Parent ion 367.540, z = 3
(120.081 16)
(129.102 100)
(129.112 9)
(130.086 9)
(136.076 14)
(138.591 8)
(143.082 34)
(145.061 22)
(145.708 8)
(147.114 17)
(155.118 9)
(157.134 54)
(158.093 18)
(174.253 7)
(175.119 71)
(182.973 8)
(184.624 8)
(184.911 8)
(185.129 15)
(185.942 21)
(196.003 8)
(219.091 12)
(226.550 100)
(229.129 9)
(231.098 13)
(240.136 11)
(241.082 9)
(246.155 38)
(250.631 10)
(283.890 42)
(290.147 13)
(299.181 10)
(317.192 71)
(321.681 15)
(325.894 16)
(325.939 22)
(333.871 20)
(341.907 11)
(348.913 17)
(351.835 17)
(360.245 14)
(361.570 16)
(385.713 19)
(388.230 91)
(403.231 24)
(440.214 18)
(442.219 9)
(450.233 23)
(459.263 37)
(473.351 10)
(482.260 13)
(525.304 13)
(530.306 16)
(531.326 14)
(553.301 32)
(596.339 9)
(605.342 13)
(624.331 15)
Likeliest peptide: EEKLAAAAAAR (confidence 99%)
Modifications: none; Intensity explained: 36%; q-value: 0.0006; Protein match: 60S ribosomal protein L7 (FOMPIDRAFT_1024565, S8E162); Protein positions: 31-41; Stretches of unproven order: E1-A5
Explained peaks:
388.23  y4
317.19  y3
175.12  y1
246.16  y2
459.26  y5
553.30  b5-H2O
158.09  y1-NH3
530.31  y6
624.33  b6-H2O
321.68  b6²⁺
231.10  a2
482.26  b4-H2O
299.18  y3-H2O
229.13  y2-NH3
129.11  imm R
241.08  b2-H2O

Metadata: The sample was prepared from Fomitopsis pinicola. Peptides were produced with trypsin as the protease. Mass spectrometer used: Orbitrap Exploris 480.